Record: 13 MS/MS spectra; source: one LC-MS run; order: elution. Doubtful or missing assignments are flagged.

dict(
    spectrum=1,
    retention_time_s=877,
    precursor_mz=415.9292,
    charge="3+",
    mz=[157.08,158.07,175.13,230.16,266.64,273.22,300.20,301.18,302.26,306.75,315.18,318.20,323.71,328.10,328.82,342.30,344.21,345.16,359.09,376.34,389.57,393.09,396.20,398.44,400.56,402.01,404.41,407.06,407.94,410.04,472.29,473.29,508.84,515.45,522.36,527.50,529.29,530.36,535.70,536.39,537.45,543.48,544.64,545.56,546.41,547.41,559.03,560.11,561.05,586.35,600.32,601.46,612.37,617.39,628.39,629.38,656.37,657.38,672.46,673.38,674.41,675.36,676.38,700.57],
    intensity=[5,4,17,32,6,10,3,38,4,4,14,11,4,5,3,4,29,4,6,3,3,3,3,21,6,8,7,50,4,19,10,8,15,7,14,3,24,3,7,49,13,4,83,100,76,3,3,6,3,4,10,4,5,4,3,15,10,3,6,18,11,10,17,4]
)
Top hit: (+229.16)-ADLANK(+229.16)R
Chance of being right: 70%
Not ruled out: none of these 30%
Annotation: [(175.13, "y1"), (301.18, "b1"), (529.29, "b3"), (600.32, "b4"), (536.39, "b6++"), (629.38, "y3-NH3"), (273.22, "a1"), (410.04, "precursor-H2O+++"), (530.36, "b3 M+1"), (601.46, "b4 M+1")]

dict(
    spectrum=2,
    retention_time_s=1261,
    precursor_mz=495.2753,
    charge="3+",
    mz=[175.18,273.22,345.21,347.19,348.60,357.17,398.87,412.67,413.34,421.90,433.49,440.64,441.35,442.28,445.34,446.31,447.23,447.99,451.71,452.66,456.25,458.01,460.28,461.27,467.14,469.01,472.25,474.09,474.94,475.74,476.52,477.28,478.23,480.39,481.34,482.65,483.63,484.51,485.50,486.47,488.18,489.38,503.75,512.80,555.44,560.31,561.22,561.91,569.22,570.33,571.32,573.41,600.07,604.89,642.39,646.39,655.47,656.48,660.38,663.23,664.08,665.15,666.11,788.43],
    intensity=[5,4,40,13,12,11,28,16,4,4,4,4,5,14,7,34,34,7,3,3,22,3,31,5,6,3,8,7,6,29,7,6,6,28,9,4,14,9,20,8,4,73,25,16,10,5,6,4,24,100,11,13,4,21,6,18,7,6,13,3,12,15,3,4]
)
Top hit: not identified

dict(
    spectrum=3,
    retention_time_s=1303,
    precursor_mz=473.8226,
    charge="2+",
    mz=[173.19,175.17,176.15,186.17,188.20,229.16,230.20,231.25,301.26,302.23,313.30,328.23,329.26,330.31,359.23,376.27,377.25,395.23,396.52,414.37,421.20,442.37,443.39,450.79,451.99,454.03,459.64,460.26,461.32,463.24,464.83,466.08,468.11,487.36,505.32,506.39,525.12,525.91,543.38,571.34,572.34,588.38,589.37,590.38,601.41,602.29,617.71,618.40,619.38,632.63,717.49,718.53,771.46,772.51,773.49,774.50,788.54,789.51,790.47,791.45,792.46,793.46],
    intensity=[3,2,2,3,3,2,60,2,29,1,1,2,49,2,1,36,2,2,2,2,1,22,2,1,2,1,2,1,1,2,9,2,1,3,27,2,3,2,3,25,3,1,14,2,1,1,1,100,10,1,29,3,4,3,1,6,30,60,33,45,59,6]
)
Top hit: no reliable match

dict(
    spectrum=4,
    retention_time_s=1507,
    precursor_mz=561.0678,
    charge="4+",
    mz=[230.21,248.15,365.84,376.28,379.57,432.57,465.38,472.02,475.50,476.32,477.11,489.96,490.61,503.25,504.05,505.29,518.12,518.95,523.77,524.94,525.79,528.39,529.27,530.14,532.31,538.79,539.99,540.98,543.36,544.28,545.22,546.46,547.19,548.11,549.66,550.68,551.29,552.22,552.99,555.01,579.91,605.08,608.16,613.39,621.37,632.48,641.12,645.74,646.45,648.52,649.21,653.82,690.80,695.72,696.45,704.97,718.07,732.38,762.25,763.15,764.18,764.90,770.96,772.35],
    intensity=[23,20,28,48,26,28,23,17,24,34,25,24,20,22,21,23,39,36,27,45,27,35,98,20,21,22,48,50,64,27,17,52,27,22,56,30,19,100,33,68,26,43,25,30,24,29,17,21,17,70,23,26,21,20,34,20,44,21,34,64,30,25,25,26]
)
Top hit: no confident match

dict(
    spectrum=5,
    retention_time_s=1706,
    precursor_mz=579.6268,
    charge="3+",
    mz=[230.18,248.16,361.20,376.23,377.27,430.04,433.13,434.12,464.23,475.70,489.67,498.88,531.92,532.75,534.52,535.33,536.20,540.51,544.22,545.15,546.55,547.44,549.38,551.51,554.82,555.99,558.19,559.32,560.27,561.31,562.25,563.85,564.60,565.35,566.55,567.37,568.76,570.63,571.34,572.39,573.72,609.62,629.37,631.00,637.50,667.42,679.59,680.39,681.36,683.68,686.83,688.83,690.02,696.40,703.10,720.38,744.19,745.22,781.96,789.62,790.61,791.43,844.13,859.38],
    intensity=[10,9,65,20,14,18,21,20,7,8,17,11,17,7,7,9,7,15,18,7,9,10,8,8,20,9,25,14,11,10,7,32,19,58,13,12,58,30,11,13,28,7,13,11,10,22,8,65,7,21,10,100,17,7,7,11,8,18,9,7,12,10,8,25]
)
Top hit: no reliable match

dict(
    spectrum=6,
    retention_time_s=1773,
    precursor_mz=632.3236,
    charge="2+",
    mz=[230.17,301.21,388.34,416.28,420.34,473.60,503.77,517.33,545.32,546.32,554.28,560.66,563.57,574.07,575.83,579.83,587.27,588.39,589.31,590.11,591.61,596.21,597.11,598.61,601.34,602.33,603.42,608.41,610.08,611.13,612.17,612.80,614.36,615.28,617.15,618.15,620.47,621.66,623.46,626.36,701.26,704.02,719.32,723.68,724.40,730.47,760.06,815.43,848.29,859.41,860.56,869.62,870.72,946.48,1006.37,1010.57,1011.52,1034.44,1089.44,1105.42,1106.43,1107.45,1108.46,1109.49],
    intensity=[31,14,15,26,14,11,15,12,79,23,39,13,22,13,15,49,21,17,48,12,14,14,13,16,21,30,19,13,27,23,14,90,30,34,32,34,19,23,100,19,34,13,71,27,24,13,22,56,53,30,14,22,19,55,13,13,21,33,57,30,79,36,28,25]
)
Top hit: unknown

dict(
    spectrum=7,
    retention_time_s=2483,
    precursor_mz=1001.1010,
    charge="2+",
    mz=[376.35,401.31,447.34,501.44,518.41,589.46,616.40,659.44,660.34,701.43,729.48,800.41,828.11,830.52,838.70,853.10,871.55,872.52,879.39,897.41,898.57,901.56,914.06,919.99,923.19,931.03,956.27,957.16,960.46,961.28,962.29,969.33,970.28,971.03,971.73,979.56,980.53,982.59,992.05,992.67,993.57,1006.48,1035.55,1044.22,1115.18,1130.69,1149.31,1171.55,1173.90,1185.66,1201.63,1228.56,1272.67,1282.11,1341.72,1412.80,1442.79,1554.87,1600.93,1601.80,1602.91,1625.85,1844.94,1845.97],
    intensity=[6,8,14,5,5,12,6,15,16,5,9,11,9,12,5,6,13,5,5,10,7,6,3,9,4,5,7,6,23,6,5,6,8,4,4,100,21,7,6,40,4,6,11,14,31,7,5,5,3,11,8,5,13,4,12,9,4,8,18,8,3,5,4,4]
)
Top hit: no confident match

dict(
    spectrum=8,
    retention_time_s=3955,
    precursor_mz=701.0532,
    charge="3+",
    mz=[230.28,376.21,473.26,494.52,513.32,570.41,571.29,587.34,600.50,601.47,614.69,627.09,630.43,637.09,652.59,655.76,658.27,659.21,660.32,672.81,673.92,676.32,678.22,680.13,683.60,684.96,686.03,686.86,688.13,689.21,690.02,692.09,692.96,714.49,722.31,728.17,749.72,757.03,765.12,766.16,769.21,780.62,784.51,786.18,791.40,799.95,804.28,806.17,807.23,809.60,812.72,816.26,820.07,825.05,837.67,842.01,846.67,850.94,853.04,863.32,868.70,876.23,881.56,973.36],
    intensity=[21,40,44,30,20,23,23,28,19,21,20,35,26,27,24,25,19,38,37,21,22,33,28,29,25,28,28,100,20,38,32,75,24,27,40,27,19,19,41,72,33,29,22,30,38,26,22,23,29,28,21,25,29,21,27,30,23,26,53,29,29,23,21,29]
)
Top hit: unidentified

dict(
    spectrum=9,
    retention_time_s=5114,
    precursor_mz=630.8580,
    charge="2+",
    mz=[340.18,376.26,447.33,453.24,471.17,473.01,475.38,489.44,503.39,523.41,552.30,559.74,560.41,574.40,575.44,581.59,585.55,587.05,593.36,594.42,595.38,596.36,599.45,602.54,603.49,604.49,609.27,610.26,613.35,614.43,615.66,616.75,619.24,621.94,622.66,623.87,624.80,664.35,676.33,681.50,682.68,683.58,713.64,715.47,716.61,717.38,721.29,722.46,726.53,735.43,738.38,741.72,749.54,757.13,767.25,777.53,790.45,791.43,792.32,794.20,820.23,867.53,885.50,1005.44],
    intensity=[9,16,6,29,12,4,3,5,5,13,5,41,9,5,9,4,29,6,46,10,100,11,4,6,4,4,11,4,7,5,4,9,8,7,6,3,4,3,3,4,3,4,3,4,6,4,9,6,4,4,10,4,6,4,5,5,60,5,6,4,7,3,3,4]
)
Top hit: no peptide assigned

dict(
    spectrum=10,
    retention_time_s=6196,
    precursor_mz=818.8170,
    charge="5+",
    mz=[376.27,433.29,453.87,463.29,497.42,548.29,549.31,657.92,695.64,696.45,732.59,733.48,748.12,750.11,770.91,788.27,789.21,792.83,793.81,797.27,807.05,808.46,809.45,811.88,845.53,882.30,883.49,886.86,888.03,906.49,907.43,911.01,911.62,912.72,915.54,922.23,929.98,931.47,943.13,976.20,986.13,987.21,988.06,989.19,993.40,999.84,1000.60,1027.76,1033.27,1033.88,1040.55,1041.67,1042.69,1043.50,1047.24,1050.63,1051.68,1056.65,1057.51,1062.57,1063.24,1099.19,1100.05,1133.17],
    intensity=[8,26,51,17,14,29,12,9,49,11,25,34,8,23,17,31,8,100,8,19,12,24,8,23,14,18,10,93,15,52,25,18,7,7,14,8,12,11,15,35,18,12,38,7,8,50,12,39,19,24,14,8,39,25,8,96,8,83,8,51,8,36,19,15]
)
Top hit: (+229.16)-NHIHSC(+125.05)FSDVTC(+125.05)FLLPHPGLQVATSPNFDGK(+229.16)
Chance of being right: 98%
Not ruled out: none found
Modifications: a TMT 6/10/11-plex tag on the N-terminus, N-ethylmaleimide on C6, N-ethylmaleimide on C12 and a TMT 6/10/11-plex tag on K31
Molecular formula: C179[13C]8H279N45[15N]2O52S2
Mass error: +5.0 ppm
Share of listed intensity explained: 31%
From protein: Atlastin-3 (Atl3, Q91YH5)
Taxon: Mus musculus
Residues the ladder does not order: N1-V10, T11-F13, P16-V22, P26-F28
Annotation: [(376.27, "y1"), (433.29, "y2"), (548.29, "y3"), (906.49, "y6"), (453.87, "y6++"), (993.40, "y7"), (497.42, "y7++"), (748.12, "b10++"), (986.13, "b13++"), (1042.69, "b14++"), (1099.19, "b15++"), (976.20, "b22+++"), (999.84, "b23+++"), (1062.57, "b25+++"), (463.29, "b2-H2O"), (549.31, "y3 M+1"), (907.43, "y6 M+1")]

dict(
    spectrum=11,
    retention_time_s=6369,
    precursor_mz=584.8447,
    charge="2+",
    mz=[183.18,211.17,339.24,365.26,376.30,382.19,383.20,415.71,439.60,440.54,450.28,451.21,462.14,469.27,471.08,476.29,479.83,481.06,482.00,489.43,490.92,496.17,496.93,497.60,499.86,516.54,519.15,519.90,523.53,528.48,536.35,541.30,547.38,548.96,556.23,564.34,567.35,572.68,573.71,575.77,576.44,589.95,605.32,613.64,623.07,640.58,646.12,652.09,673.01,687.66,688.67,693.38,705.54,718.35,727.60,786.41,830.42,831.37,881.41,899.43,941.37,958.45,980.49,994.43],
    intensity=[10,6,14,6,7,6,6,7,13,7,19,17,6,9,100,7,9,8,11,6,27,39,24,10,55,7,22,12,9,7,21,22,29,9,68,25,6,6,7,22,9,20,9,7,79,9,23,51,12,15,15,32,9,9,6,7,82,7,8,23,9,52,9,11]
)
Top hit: unidentified

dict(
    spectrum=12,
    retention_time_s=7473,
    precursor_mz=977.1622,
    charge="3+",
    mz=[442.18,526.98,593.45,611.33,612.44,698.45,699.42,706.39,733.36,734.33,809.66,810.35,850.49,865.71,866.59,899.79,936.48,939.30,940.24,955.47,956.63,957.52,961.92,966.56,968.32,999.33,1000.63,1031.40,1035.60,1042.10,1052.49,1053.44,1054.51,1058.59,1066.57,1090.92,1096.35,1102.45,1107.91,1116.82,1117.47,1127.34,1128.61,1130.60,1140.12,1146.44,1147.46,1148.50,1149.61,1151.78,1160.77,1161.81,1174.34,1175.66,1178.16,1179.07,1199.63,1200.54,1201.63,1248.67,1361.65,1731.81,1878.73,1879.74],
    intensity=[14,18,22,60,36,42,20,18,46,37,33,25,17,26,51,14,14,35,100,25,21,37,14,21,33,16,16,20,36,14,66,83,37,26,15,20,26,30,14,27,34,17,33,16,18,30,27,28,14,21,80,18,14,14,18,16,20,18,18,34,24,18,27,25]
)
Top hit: (+229.16)-EFNIPEAGSSC(+125.05)GALFPSAVSPPELR
Chance of being right: 90%
Not ruled out: none found
Modifications: a TMT 6/10/11-plex tag on the N-terminus and N-ethylmaleimide on C11
Molecular formula: C128[13C]4H202N31[15N]O41S
Mass error: +4.0 ppm
Share of listed intensity explained: 27%
From protein: Transient receptor potential cation channel subfamily M member 7 (Trpm7, Q923J1)
Taxon: Mus musculus
Residues the ladder does not order: E1-I4, P5-A13, A18-V19, P21-R25
Annotation: [(611.33, "y5"), (698.45, "y6"), (955.47, "y9"), (1052.49, "y10"), (526.98, "y10++"), (1199.63, "y11"), (733.36, "b4"), (809.66, "b13++"), (865.71, "b14++"), (939.30, "b15++"), (1031.40, "b17++"), (1116.82, "b19++"), (593.45, "y5-H2O"), (850.49, "y8-H2O"), (699.42, "y6 M+1"), (1200.54, "y11 M+1")]

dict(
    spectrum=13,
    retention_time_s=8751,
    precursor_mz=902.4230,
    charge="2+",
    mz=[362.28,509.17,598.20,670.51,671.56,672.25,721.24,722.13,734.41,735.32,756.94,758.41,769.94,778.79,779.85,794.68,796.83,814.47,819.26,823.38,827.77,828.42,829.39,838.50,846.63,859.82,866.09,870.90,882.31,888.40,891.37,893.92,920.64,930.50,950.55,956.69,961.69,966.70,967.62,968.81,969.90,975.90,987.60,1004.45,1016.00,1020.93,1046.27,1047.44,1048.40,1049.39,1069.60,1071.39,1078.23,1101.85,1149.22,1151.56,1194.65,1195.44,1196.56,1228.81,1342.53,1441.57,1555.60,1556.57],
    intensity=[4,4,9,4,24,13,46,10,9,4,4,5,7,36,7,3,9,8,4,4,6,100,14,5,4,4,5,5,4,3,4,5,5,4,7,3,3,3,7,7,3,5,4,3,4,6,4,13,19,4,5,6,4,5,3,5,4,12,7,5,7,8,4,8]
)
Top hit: (+229.16)-MAMGNPSEFFVDVM
Chance of being right: 75%
Not ruled out: none of these 25%
Annotation: [(734.41, "b5"), (1047.44, "b8"), (1194.65, "b9"), (1555.60, "b12"), (814.47, "b6-NH3"), (735.32, "b5 M+1")]

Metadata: Material from Mus musculus was analysed. Proteins were subjected to digestion with trypsin. Fragmentation by CID; spectra measured on LTQ Orbitrap Velos. Expect fragment mass errors of up to 0.5 m/z.